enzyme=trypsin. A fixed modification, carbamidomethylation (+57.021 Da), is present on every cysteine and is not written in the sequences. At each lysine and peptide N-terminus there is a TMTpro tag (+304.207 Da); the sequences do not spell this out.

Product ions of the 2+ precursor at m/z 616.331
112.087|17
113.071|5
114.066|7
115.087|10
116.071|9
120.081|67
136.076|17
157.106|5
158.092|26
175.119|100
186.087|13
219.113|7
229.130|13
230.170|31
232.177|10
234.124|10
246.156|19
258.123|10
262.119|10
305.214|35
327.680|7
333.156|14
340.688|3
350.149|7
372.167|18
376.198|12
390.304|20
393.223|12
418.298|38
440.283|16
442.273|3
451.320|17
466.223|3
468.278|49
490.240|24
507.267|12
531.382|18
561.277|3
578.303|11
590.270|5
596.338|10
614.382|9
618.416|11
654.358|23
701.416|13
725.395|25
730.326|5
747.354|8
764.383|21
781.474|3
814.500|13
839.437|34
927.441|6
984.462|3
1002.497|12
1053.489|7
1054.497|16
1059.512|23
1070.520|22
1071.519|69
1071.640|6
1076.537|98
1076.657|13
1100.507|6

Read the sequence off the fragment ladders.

Precursor m/z 616.331, charge 2+, neutral mass 1230.647 Da.

y series (read from the C-terminus; start 19.018, water plus a proton):
y1 175.119: +156.101 = R
y2 246.156: +71.037 = A
y3 393.223: +147.067 = F
y4 507.267: +114.044 = N
y5 578.303: +71.036 = A
y6 764.383: +186.080 = W
From the last y ion to the intact peptide (MH+): 467.27 = Y with the terminal +304.21

b series, read from the N-terminus, beginning at a proton (1.007):
b1 468.278: +467.271 = Y with the terminal +304.21
b2 654.358: +186.080 = W
b3 725.395: +71.037 = A
b4 839.437: +114.042 = N
Subtracting water and the last b ion from MH+: 374.21 = an unresolved gap

Peptide matched to the spectrum: YWANFAR, computed mass 1230.647 Da.

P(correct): 99%
Marked peaks: R-NH3 immonium 112.087; F immonium 120.081; Y immonium 136.076; y1-NH3 158.092; y1 175.119; int AN 186.087; int FA 219.113; y2-NH3 229.130; int NF-CO 234.124; y2 246.156; int WA 258.123; int NF 262.119; tag ion 305.214; int ANF 333.156; int WAN 372.167; y3-NH3 376.198; y3 393.223; a1 440.283; b1 468.278; y4-NH3 490.240; y4 507.267; y5-NH3 561.277; y5 578.303; b2 654.358; b3 725.395; y6-NH3 747.354; y6 764.383; b4 839.437